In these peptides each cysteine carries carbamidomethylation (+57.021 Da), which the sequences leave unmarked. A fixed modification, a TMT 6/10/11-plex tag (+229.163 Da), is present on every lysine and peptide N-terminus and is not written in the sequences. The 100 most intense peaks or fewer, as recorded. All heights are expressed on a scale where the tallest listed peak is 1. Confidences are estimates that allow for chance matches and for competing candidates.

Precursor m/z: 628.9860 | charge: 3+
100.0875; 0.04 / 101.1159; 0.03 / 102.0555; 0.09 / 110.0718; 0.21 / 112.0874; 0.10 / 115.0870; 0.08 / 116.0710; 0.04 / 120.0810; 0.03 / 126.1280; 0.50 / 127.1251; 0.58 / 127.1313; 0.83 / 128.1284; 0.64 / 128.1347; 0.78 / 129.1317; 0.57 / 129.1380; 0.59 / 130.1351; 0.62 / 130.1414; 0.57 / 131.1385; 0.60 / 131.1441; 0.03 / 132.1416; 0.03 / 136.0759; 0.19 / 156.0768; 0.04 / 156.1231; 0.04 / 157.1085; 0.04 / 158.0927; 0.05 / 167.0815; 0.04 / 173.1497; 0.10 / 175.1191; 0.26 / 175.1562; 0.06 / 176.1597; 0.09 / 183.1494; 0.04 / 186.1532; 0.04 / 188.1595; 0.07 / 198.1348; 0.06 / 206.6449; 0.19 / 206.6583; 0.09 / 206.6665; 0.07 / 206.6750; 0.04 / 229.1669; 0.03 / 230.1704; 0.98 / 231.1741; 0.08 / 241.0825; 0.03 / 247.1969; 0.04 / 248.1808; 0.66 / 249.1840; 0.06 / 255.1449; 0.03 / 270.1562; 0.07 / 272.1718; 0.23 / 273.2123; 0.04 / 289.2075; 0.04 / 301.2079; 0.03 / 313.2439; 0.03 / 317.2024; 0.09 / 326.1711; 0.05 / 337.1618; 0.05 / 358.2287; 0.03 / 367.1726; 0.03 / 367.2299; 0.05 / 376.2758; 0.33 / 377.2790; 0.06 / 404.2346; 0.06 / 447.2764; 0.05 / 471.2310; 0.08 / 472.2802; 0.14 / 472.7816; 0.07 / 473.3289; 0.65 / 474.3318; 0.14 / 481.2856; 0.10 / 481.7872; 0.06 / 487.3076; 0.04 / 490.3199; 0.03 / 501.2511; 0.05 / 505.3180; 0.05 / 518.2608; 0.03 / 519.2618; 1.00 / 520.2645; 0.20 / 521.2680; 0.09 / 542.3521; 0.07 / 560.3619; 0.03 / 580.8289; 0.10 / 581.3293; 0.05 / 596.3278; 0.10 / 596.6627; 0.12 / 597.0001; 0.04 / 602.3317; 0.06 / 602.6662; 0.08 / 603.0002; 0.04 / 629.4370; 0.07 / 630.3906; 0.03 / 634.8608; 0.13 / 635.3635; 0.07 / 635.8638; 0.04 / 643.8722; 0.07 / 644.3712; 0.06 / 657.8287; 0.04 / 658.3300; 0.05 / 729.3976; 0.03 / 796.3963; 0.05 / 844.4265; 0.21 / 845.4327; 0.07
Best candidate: SSDPLDSGTRS(+79.97)PK
Chance of being right: 50%
Alternative assignments: SSDPLDS(+79.97)GTRSPK, probability 35%; SSDPLDSGT(+79.97)RSPK, probability 15%
Localization is not certain.
From protein: Synaptojanin-2 (SYNJ2, O15056); Protein positions: 1433-1445; Organism: Homo sapiens; Measured neutral mass: 1883.936 Da
Marked peaks (top candidate):
112.09	immonium R-NH3
126.13	reporter
127.13	reporter
127.13	reporter
128.13	reporter
128.13	reporter
129.13	reporter
129.14	reporter
130.14	reporter
130.14	reporter
131.14	reporter
131.14	reporter
132.14	reporter 13C
230.17	cleaved tag
231.17	cleaved tag 13C
289.21	a1
317.20	b1
326.17	DPL internal
376.28	y1
377.28	y1 13C
404.23	b2
472.28	y7-H3PO4++
472.78	y7-H3PO4++ 13C
473.33	y2
474.33	y2 13C
501.25	b3-H2O
519.26	b3
520.26	b3 13C
521.27	b3 13C2
542.35	y3-H3PO4
596.33	precursor-H3PO4+++
596.66	precursor-H3PO4+++ 13C
597.00	precursor-H3PO4+++ 13C2
634.86	y10-H3PO4++
635.36	y10-H3PO4++ 13C
635.86	y10-H3PO4++ 13C2
657.83	b11-H3PO4++
658.33	b11-H3PO4++ 13C
729.40	b5
844.43	b6
845.43	b6 13C

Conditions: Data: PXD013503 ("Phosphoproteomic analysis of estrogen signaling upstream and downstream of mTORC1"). Organism of origin: Homo sapiens. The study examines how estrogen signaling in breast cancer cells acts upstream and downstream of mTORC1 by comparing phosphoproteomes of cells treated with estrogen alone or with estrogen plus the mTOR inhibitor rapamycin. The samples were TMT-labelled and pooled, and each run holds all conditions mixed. Sample conditions: strain: MCF-7; material: cells; mixed conditions: estrogen; estrogen plus rapamycin. Recorded on Q Exactive.